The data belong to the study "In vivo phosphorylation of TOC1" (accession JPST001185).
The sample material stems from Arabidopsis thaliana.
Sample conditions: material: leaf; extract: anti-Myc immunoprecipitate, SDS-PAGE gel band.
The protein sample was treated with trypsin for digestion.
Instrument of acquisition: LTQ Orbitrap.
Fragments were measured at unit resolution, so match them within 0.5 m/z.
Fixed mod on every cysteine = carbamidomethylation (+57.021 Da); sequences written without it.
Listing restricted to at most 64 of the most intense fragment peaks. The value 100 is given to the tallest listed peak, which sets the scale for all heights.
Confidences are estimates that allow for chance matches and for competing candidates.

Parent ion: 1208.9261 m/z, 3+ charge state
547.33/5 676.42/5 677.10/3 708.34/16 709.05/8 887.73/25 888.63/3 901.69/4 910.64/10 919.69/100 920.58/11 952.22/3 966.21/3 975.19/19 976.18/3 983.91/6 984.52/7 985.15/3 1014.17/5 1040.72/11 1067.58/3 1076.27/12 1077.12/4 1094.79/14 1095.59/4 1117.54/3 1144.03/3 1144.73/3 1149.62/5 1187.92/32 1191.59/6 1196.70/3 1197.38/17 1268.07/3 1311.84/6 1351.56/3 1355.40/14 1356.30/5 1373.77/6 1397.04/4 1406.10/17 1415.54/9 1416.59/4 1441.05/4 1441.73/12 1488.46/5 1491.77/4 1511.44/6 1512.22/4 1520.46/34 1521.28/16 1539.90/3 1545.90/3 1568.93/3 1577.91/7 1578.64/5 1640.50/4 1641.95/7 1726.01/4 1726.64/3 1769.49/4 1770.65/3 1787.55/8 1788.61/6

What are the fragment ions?
y4	547.33
y5	676.42
y12	1415.54
y12++	708.34
y16++	919.69
y18++	1040.72
y23++	1268.07
y24++	1311.84
y26++	1406.10
y27++	1441.73
y28++	1491.77
y29++	1520.46
y30++	1577.91
y32++	1641.95
y32+++	1094.79
b20	1787.55
b32++	1539.90
b35++	1726.01
a12 or y17-H2O++	975.19
y19++ or y9-H2O	1076.27
y25++ or b16-H2O	1355.40
y12 isotope	1416.59
b20 isotope	1788.61

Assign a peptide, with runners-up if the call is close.
DGGLGADGTATSSLAVTAIEPPLDHLAGSHHEPM[Oxidation]KR, 0.98

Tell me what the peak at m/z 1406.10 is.
It is y26++ at m/z 1406.10: the last 26 residues (TSSLAVTAIEPPLDHLAGSHHEPMKR), charge 2+.

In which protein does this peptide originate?
Two-component response regulator-like APRR1 (APRR1, Q9LKL2), residues 211 to 246.